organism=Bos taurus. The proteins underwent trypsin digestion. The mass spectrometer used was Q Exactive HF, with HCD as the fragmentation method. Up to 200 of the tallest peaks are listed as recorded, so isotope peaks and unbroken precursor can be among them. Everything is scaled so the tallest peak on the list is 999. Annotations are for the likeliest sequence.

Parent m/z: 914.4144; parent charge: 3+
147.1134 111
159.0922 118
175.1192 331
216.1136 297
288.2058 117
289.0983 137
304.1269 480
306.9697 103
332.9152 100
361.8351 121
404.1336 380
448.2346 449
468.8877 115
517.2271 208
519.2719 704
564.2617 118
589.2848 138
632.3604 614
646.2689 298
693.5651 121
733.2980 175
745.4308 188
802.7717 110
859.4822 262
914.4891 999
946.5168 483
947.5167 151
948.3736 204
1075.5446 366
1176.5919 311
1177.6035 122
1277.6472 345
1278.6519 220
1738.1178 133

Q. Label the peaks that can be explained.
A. 175.1192 is y1 +R; 288.2058 is y2 +I; 448.2346 is y3 +C(cam); 519.2719 is y4 +A; 632.3604 is y5 +L; 745.4308 is y6 +L; 859.4822 is y7 +N; 946.5168 is y8 +S; 1075.5446 is y9 +E; 1176.5919 is y10 +T; 1277.6472 is y11 +T; 404.1336 is b3 +GWC(cam); 517.2271 is b4 +L; 646.2689 is b5 +E; 733.2980 is b6 +S; 948.3736 is b8 +SQ; 216.1136 is a2; 289.0983 is int. QC(cam); 159.0922 is immonium W; 947.5167 is y8 isotope; 1177.6035 is y10 isotope; 1278.6519 is y11 isotope

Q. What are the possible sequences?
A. GWC(cam)LESSQC(cam)QDLTTESNLLAC(cam)IR (confidence 99%)